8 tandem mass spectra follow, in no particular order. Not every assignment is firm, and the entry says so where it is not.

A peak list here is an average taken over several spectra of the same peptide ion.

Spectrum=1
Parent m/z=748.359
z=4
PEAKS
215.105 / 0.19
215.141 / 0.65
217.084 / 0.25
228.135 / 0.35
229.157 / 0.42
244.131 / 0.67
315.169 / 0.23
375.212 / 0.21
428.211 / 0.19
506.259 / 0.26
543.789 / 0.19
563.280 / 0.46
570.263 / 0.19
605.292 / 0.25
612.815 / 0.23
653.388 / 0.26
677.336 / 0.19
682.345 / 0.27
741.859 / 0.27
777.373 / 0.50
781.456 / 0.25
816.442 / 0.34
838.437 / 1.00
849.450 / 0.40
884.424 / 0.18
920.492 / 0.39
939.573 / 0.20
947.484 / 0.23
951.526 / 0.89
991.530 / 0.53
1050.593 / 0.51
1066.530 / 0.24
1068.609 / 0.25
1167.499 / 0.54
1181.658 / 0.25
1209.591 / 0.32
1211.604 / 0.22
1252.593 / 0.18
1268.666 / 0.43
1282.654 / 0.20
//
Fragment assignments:
375.212,b6^2
506.259,b8^2
563.280,b9^2
612.815,b10^2
677.336,b11^2
741.859,b12^2
777.373,b13^2
What it could be: {"HRLDVQFDNVEEAIAM(+15.99)SAMYAAN(+0.98)HLK": "55%", "HRLDVQFDNVEEAIAMSAM(+15.99)YAAN(+0.98)HLK": "35%"}
The fragments leave the site open.

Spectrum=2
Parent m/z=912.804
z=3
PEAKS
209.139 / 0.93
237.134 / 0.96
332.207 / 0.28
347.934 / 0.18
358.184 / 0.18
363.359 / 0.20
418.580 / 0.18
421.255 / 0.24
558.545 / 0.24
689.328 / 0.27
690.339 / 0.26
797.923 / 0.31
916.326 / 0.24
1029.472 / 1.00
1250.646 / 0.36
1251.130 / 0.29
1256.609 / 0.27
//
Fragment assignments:
209.139,a2
237.134,b2
332.207,b3-H2O
421.255,b4
689.328,y6
797.923,b14^2
1029.472,y10
1256.609,y12
What it could be: {"HVLASNKLEHTLHNLPAGDWAAGER": "90%"}
Modified residues: none

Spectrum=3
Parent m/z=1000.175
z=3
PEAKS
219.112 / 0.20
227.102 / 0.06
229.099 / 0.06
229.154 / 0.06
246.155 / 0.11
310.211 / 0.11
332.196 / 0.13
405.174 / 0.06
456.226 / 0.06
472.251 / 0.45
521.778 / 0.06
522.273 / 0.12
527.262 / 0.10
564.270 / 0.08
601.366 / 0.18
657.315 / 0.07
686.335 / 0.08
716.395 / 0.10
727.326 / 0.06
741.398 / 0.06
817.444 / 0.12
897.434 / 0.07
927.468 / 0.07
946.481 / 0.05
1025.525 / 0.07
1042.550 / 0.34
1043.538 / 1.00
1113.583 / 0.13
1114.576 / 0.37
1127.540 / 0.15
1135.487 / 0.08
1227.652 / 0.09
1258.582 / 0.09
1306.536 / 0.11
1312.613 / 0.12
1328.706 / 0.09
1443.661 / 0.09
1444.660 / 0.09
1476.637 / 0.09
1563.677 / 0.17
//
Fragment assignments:
227.102,PE internal
229.099,PM internal
229.154,y2-NH3
522.273,y10^2
527.262,b5
601.366,y6
716.395,y7
817.444,y8
927.468,b9
946.481,y9
1025.525,y10-H2O
1043.538,y10
1114.576,y11
1227.652,y12
1328.706,y13
1444.660,b14
What it could be: {"GQPMLN(+0.98)TAIDAAEMILTLAPETN(+0.98)GQVAVK": "90%"}
Modified residues: deamidation on N6 and deamidation on N23

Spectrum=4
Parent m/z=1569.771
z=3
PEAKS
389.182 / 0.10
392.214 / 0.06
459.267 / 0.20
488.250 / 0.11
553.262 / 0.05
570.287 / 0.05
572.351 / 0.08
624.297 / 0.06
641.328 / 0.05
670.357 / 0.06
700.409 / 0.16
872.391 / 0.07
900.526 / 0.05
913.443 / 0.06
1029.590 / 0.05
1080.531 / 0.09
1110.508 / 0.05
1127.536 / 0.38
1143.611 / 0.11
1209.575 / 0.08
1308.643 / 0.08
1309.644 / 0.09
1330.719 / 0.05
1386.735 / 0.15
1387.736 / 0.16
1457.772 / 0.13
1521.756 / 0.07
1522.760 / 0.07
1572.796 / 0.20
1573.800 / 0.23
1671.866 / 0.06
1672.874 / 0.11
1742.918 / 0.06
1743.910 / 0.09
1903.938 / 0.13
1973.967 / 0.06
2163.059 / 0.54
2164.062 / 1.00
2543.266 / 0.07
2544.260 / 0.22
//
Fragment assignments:
392.214,y4
1080.531,y10
1209.575,y11
1308.643,y12
1309.644,y12 13C
1521.756,y41^3
2543.266,b23
2544.260,b23 13C
What it could be: {"GSLIN(+0.98)SQWVVSAAHC(+57.02)YKSGIQVRLGEDN(+0.98)IN(+0.98)VVEGNEQFISASK": "60%", "none of these": "40%"}

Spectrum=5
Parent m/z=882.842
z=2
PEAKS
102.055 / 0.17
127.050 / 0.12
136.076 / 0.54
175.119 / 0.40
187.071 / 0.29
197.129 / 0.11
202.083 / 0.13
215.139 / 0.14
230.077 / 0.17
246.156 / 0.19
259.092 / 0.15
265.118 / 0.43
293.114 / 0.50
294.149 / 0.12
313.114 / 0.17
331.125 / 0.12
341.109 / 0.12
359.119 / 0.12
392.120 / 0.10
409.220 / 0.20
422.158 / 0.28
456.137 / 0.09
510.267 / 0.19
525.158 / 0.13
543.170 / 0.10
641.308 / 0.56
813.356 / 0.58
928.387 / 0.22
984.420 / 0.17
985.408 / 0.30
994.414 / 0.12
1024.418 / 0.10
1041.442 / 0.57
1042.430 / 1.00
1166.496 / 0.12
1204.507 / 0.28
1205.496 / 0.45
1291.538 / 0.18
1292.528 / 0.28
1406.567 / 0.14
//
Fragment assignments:
102.055,immonium E
136.076,immonium Y
175.119,y1
187.071,GE internal
202.083,a3
230.077,b3
246.156,y2
265.118,TY internal
331.125,a4
341.109,b4-H2O
359.119,b4
409.220,y3
456.137,b5-NH3
510.267,y4
543.170,b6-NH3
641.308,y5
813.356,y7
928.387,y8
985.408,y9
1024.418,y10-H2O
1042.430,y10
1205.496,y11
1292.528,y12
1406.567,y13
What it could be: {"GN(+0.98)GENSYGGN(+0.98)GDMTYAR": "95%"}
Modified residues: deamidation on N2 and deamidation on N10

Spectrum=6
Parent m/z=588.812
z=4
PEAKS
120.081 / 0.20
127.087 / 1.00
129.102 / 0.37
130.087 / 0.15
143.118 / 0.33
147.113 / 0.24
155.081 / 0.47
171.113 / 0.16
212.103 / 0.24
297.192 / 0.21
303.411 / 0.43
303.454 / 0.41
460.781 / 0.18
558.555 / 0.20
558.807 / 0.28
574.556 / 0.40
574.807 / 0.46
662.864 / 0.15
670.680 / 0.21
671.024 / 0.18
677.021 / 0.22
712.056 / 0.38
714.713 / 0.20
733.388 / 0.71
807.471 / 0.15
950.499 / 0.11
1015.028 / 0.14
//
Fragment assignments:
120.081,immonium F
127.087,a2
129.102,y1-H2O
130.087,y1-NH3
143.118,GL-CO internal
147.113,y1
155.081,b2
171.113,GL internal
212.103,b3
460.781,y8^2
574.556,y20^4
574.807,y20^4 13C
662.864,y11^2
733.388,y19^3
807.471,y7
What it could be: {"GPGLEEGM(+15.99)KIFQELKQTFGVK": "90%"}
Modified residues: oxidation on M8

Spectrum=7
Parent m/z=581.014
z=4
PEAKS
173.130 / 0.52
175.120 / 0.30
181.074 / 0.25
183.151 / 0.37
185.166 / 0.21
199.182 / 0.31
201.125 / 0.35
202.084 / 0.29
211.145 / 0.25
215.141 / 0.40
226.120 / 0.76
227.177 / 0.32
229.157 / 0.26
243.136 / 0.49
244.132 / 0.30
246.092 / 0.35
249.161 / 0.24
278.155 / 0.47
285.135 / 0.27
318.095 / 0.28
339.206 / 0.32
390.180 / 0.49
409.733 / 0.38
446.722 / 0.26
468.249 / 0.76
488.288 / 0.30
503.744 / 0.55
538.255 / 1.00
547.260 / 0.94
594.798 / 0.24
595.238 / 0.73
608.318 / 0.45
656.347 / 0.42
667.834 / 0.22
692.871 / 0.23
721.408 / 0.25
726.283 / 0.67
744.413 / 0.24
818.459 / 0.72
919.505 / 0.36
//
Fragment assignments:
246.092,y4-NH3^2
278.155,y2
285.135,b2
318.095,SDD internal
390.180,b6^2
446.722,b7^2
503.744,b8^2
538.255,b9-H2O^2
547.260,b9^2
594.798,b10-H2O^2
595.238,y5
667.834,b11^2
726.283,y6
What it could be: {"HFIDHEINSIQNFMSDDMK": "99%"}
Modified residues: none

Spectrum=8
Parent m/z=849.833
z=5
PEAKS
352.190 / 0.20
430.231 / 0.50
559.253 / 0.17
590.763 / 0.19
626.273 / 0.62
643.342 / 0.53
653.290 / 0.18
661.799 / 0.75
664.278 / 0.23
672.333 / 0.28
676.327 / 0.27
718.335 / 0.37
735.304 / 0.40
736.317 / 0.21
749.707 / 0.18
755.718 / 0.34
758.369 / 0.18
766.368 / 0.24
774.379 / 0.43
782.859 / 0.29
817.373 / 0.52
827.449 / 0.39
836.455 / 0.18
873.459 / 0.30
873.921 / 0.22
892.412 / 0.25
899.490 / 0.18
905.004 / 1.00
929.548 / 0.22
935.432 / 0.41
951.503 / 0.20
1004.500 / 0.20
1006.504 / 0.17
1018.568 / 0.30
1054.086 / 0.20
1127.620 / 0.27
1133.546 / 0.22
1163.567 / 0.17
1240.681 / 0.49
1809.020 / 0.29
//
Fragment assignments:
430.231,y4
590.763,b10^2
626.273,b11^2
653.290,b12-NH3^2
661.799,b12^2
718.335,b13^2
766.368,b6
782.859,b14^2
817.373,b15-H2O^2
873.921,b16-H2O^2
899.490,y8
905.004,y16^2
1809.020,y16
What it could be: {"HHQTYVNN(+0.98)ANAALESLPEFAN(+0.98)LPVEELITKLDQLPADK": "20%", "HHQTYVN(+0.98)NANAALESLPEFAN(+0.98)LPVEELITKLDQLPADK": "20%", "HHQTYVNNAN(+0.98)AALESLPEFAN(+0.98)LPVEELITKLDQLPADK": "15%", "none of these": "45%"}
The fragments leave the site open.

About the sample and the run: Organism of origin: Escherichia coli. The data were collected using HCD fragmentation.